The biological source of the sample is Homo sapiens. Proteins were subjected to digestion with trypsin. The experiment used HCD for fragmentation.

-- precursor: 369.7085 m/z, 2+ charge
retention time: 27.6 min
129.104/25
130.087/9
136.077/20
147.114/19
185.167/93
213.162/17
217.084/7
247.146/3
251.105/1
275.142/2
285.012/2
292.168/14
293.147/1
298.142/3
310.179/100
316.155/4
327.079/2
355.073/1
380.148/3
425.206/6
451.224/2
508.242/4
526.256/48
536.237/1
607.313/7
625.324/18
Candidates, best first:
1) LVTDYK (99%)
Modified residues: none; Elemental formula: C34H55N7O11; Theoretical neutral mass: 737.3960 Da; Precursor error: +8.8 ppm; Intensity explained: 96%; Cleavages seen: 5 of 5; Taxon: Homo sapiens; Order not fixed by the main ion series: none
Peak annotations: 129.104 = y1-H2O | 130.087 = y1-NH3 | 136.077 = imm. Y | 147.114 = y1 | 185.167 = a2 | 213.162 = b2 | 217.084 = int. TD | 292.168 = y2-H2O | 298.142 = int. VTD-H2O | 310.179 = y2 | 316.155 = int. VTD | 380.148 = int. TDY | 425.206 = y3 | 508.242 = y4-H2O | 526.256 = y4 | 607.313 = y5-H2O | 625.324 = y5